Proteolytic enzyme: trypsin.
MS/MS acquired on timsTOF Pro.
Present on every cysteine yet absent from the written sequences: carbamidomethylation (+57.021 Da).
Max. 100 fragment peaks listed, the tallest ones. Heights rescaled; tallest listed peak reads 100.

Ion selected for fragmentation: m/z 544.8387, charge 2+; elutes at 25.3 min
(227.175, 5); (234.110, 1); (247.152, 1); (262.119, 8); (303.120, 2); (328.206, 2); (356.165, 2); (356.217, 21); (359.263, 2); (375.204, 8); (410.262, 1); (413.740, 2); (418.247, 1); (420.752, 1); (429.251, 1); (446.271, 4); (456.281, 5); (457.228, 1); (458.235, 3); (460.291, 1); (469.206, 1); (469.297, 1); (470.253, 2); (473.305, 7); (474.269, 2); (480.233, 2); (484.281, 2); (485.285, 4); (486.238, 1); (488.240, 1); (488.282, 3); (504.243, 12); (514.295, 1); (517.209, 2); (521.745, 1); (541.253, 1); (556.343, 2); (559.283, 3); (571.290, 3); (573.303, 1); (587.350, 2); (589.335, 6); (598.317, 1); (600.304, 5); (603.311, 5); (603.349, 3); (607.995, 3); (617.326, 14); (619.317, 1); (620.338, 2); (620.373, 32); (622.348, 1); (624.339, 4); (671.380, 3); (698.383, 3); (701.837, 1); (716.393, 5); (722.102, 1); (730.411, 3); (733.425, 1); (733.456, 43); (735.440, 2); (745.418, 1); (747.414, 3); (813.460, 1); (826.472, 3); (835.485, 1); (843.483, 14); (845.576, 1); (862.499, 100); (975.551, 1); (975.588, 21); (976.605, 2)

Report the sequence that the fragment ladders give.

A precursor at m/z 544.8387 with charge 2+ means a neutral mass of 1087.663 Da.

y series | from C-terminus | start H2O + H+ (19.018):
y 359.263: +340.245 = a gap that this step does not resolve
y 473.305: +114.042 = N
y 620.373: +147.068 = F
y 733.456: +113.083 = L/I
y 862.499: +129.043 = E
y 975.588: +113.089 = L/I
Remainder from the last y ion to MH+: 113.08 = L/I

From the N-terminus, the b series, with one proton (1.007) as its origin:
b2 227.175: +226.168 = maybe L/I + L/I
b3 356.217: +129.042 = E
b4 469.297: +113.080 = L/I
b6 730.411: +261.114 = a gap that fits F + N (order open)
b7 843.483: +113.072 = L/I
Going from the last b ion to the whole peptide (MH+ minus water): 227.18 = a gap that fits K + V (order open)

Together the steps give LLELFNL<gap 227.18>, with each open stretch written as its mass. Any L could be I.

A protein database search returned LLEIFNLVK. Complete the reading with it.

VK accounts for the 227.18 gap (calc. 227.163).
Calculated mass 1087.664 Da; observed 1087.663 Da.

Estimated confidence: 99%
Peak annotations: 359.263 [y3] | 473.305 [y4] | 620.373 [y5] | 733.456 [y6] | 862.499 [y7] | 975.588 [y8] | 227.175 [b2] | 356.217 [b3] | 469.297 [b4] | 730.411 [b6] | 843.483 [b7] | 456.281 [y4-NH3] | 603.349 [y5-NH3] | 826.472 [b7-NH3] | 262.119 [int. FN] | 375.204 [int. IFN] | 474.269 [int. FNLV] | 488.282 [int. IFNL] | 504.243 [int. EIFN]